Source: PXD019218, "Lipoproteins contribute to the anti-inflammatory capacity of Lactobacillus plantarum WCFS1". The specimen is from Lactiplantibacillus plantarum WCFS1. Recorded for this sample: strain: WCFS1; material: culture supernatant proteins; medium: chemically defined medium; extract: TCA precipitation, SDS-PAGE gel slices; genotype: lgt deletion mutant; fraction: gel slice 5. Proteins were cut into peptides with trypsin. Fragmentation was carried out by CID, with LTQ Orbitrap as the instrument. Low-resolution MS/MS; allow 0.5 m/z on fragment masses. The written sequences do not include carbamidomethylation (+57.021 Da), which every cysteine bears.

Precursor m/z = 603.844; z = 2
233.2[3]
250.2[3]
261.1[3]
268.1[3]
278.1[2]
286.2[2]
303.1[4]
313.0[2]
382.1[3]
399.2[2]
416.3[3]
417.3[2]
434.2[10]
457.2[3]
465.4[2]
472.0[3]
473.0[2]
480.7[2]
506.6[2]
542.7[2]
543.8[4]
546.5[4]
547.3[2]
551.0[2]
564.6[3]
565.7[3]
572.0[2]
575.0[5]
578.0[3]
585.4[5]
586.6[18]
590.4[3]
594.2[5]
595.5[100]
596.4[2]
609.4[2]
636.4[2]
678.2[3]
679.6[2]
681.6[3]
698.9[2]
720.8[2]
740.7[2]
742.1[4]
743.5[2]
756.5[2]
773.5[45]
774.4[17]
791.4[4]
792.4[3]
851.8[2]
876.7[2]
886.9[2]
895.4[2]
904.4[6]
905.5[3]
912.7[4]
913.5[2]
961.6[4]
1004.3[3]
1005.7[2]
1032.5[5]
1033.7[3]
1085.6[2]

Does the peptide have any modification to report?
No, none.

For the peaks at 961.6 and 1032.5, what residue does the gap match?
Gap: 70.9 | Match: alanine (A) | Residue mass: 71.0

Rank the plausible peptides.
NYRPFLLGAR (very strong, 99%)

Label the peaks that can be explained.
a2 = 250.2 | b2-NH3 = 261.1 | b2 = 278.1 | y3 = 303.1 | y4-NH3 = 399.2 | b3 = 434.2 | y8++ = 465.4 | y7-NH3 = 756.5 | y7 = 773.5 | b6 = 791.4 | b7 = 904.4 | b7 isotope = 905.5 | b8 = 961.6 | b9 = 1032.5